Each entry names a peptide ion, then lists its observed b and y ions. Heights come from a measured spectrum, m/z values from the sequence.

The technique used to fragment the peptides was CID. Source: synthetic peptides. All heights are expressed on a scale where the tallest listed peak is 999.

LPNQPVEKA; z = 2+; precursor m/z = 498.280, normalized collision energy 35
211.144	40	b2
218.150	60	y2
325.187	20	b3
347.193	30	y3
393.211	40	y7²⁺
441.738	999	y8²⁺
453.246	290	b4
543.314	230	y5
649.367	80	b6
671.372	30	y6
778.409	200	b7
785.415	150	y7
882.468	50	y8
906.504	20	b8

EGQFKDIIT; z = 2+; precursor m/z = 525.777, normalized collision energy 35
233.150	180	y2
315.130	40	b3
346.234	10	y3
409.706	110	b7²⁺
432.745	50	y7²⁺
461.261	60	y4
462.198	80	b4
466.248	999	b8²⁺
589.356	70	y5
590.293	70	b5
705.320	20	b6
736.424	110	y6
818.404	519	b7
864.483	10	y7
931.488	609	b8

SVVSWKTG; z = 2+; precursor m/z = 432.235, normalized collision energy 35
177.087	50	y2
187.108	440	b2
286.176	190	b3
305.182	40	y3
339.184	240	y6²⁺
344.195	10	b6²⁺
373.208	70	b4
388.719	20	y7²⁺
394.719	80	b7²⁺
491.261	130	y4
559.287	30	b5
578.293	450	y5
677.362	999	y6
687.382	60	b6

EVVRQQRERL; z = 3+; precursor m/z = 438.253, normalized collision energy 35
229.118	17	b2
287.177	34	y4²⁺
288.203	103	y2
351.206	69	y5²⁺
370.706	999	b6²⁺
415.236	258	y6²⁺
417.246	103	y3
448.757	69	b7²⁺
484.288	362	b4
513.278	293	b8²⁺
542.820	34	y8²⁺
591.329	52	b9²⁺
592.355	34	y9²⁺

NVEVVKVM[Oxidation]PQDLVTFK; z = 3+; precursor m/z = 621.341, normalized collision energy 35
214.119	50	b2
343.161	30	b3
442.230	30	b4
474.263	20	y8²⁺
597.315	10	y10²⁺
607.381	20	y5
661.363	30	y11²⁺
710.897	130	y12²⁺
760.431	170	y13²⁺
824.953	999	y14²⁺
947.520	10	y8

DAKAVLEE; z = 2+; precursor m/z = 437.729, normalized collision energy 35
148.060	320	y1
187.071	60	b2
243.140	60	b5²⁺
277.103	190	y2
299.682	30	b6²⁺
315.166	50	b3
364.203	170	b7²⁺
386.203	40	b4
390.187	450	y3
485.272	470	b5
489.255	50	y4
560.293	110	y5
598.356	509	b6
688.388	190	y6
727.398	999	b7

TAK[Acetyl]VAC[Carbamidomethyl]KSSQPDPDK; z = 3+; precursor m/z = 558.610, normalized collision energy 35
173.092	40	b2
262.140	10	y2
286.140	70	y5²⁺
343.198	330	b3
350.169	20	y6²⁺
359.193	549	y3
393.685	20	y7²⁺
401.218	30	b7²⁺
437.201	30	y8²⁺
442.266	190	b4
444.734	120	b8²⁺
474.219	30	y4
488.250	100	b9²⁺
501.249	759	y9²⁺
513.303	100	b5
552.279	260	b10²⁺
571.272	679	y5
581.264	170	y10²⁺
616.782	569	y11²⁺
658.319	130	b12²⁺
666.317	769	y12²⁺
673.334	180	b6
699.331	90	y6
706.846	10	b13²⁺
751.369	999	y13²⁺
764.359	40	b14²⁺
786.363	120	y7
786.888	40	y14²⁺
801.429	30	b7
873.395	40	y8
888.461	80	b8
975.493	50	b9
1103.551	80	b10

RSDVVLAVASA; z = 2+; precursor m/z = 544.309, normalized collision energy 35
177.087	50	y2
244.140	10	b2
248.124	90	y3
347.193	60	y4
371.216	40	b7²⁺
418.230	40	y5
420.751	190	b8²⁺
456.269	480	b9²⁺
458.236	50	b4
499.785	999	b10²⁺
531.314	60	y6
557.304	60	b5
630.382	50	y7
670.388	100	b6
729.451	20	y8
741.425	320	b7
840.494	400	b8
844.477	20	y9
911.531	210	b9

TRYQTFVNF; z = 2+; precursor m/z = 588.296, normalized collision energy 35
258.156	60	b2
280.129	460	y2
379.198	160	y3
399.201	30	b6²⁺
421.219	20	b3
448.735	130	b7²⁺
505.756	370	b8²⁺
526.266	130	y4
549.278	200	b4
627.314	100	y5
650.326	180	b5
755.372	20	y6
797.394	370	b6
896.462	999	b7
918.436	90	y7
1010.505	170	b8

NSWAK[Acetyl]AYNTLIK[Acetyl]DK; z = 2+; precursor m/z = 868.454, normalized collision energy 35
262.140	60	y2
388.162	160	b3
432.245	579	y3
459.199	100	b4
545.329	320	y4
629.304	180	b5
639.359	30	y10²⁺
658.413	160	y5
674.877	20	y11²⁺
700.341	200	b6
759.461	290	y6
767.917	539	y12²⁺
811.433	90	y13²⁺
873.504	60	y7
977.448	90	b8
1036.567	749	y8
1078.495	70	b9
1107.604	999	y9
1191.579	100	b10
1277.710	440	y10
1304.663	310	b11
1348.747	330	y11
1474.769	160	b12
1534.826	10	y12
1589.796	80	b13

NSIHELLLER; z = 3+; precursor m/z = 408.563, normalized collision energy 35
175.119	87	y1
202.082	174	b2
209.126	130	y3²⁺
265.668	130	y4²⁺
304.162	304	y2
347.680	87	b6²⁺
386.732	87	y6²⁺
404.222	43	b7²⁺
417.246	956	y3
452.225	130	b4
455.261	261	y7²⁺
460.764	87	b8²⁺
511.803	999	y8²⁺
530.330	304	y4
555.319	956	y9²⁺
643.414	43	y5
694.352	130	b6
807.436	43	b7